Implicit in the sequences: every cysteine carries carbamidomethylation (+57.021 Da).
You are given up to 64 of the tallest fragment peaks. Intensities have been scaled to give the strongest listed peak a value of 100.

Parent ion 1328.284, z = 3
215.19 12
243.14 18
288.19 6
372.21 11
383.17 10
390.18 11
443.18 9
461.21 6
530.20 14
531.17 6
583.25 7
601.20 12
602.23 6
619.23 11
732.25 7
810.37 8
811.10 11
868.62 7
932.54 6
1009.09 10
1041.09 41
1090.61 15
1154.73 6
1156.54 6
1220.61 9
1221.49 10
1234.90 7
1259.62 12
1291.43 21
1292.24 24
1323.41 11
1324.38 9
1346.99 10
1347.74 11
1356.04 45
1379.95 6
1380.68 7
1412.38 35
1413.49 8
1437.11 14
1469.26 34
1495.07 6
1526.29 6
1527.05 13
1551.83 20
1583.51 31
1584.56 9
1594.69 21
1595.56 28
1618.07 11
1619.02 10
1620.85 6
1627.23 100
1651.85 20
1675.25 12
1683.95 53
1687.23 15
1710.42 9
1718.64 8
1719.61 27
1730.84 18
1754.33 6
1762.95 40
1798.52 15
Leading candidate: ELFASALSNDLLQNCQVSEEDGRGEPAM(ox)ESSQIVSR
Certainty: fairly confident
Intensity explained: 19%
Backbone bonds with an ion: 10 of 35
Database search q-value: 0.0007
Source protein: Pericentriolar material 1 protein (PCM1, Q15154)
Location: 173-208
Organism: Homo sapiens
Order not shown by the fragments: E1-L2, S8-Q13, N14-E19, E20-D21, G22-E25, P26-R36
Ions assigned:
1595.56,b29-H2O²⁺ or b29-NH3²⁺
1291.43,y23²⁺
243.14,b2
530.20,b5-H2O
215.19,a2
601.20,b6-H2O
390.18,b3
619.23,b6
372.21,b3-H2O
1220.61,y11
443.18,b4-H2O
1718.64,y31²⁺
810.37,y15²⁺
732.25,b7
932.54,y17²⁺
461.21,b4
531.17,b5-H2O 13C

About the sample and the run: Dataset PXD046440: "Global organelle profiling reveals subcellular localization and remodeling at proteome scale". Species listed for the study: Homo sapiens and Human coronavirus OC43. Sample conditions: strain: HEK293; material: cells. Proteolytic enzyme: trypsin. MS instrument: Orbitrap Fusion Lumos | fragmentation: HCD. Fragment masses are of low resolution, good to about 0.5 m/z.